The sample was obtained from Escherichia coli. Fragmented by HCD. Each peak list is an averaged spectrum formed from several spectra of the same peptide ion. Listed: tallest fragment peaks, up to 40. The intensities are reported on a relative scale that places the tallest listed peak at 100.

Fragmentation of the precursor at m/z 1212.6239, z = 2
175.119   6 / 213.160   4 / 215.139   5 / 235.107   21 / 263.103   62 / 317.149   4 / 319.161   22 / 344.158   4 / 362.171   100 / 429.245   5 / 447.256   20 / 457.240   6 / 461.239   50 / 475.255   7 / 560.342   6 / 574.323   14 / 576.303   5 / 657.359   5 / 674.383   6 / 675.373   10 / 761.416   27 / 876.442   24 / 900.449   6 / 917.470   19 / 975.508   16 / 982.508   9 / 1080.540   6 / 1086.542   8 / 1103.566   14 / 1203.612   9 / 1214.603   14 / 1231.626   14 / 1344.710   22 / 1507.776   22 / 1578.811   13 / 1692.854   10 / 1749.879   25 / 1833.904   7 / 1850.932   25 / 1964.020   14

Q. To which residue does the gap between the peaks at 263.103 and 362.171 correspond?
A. The two peaks differ by 99.068; this matches valine (V), residue mass 99.068.

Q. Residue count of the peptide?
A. Its length is 22 residues.

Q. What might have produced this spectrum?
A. DFVVLTGNAYLQQVDSNIKGDK
Confidence: firm
Lower-ranked matches: none close

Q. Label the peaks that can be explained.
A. y3 319.161 | y4 447.256 | y5 560.342 | y6 674.383 | y7 761.416 | y8 876.442 | y9 975.508 | y10 1103.566 | y11 1231.626 | y12 1344.710 | y13 1507.776 | y14 1578.811 | y15 1692.854 | y16 1749.879 | y17 1850.932 | y18 1964.020 | y18(2+) 982.508 | b2 263.103 | b3 362.171 | b4 461.239 | b5 574.323 | b6 675.373 | b9 917.470 | b10 1080.540 | y4-H2O 429.245 | y10-NH3 1086.542 | y11-NH3 1214.603 | y17-NH3 1833.904 | b3-H2O 344.158 | b6-H2O 657.359 | b9-NH3 900.449 | a2 235.107 | prec-H2O(2+) 1203.612 | int. VL 213.160 | int. LT 215.139

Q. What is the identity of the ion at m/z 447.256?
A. m/z 447.256 is due to y4, that is, the last 4 residues (KGDK), charge 1+.

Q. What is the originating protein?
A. Lipopolysaccharide export system protein LptA (lptA, P0ADV1), residues 119 to 140.

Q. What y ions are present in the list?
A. y3, y4, y5, y6, y7, y8, y9, y10, y11, y12, y13, y14, y15, y16, y17 and y18.